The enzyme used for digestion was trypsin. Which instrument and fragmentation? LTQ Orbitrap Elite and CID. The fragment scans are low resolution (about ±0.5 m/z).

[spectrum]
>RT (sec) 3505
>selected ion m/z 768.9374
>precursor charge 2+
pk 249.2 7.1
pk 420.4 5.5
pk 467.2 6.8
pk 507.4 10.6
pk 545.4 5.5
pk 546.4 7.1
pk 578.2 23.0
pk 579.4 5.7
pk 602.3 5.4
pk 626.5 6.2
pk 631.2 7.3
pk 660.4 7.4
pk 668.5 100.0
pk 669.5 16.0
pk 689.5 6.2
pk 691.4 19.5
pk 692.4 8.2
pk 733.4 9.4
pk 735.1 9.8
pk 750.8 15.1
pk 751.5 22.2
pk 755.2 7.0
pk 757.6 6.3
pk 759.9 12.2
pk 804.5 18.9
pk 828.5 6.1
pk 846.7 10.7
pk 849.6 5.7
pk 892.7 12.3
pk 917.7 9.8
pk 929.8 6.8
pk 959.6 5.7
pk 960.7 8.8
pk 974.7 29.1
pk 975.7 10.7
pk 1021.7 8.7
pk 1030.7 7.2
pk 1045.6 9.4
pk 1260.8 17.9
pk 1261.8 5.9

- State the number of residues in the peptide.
  15 amino acid residues.

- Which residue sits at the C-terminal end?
  Lysine, written K.

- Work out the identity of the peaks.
  974.7 = y_10, 578.2 = y_6, 691.4 = y_7, 804.5 = y_8, 1260.8 = y_13, 759.9 = prec-H2O++, 975.7 = y_10 13C, 846.7 = b_8, 507.4 = y_5, 917.7 = y_9, 1045.6 = y_11, 733.4 = b_7, 692.4 = y_7 13C, 631.2 = y_13++, 1030.7 = b_10, 546.4 = b_5-NH3, 249.2 = a_2, 828.5 = b_8-H2O, 579.4 = y_6 13C, 959.6 = b_9, 545.4 = b_5-H2O, 420.4 = y_4, 602.3 = b_6-H2O

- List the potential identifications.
  YISQAGLLIASTATK (confidence 99%)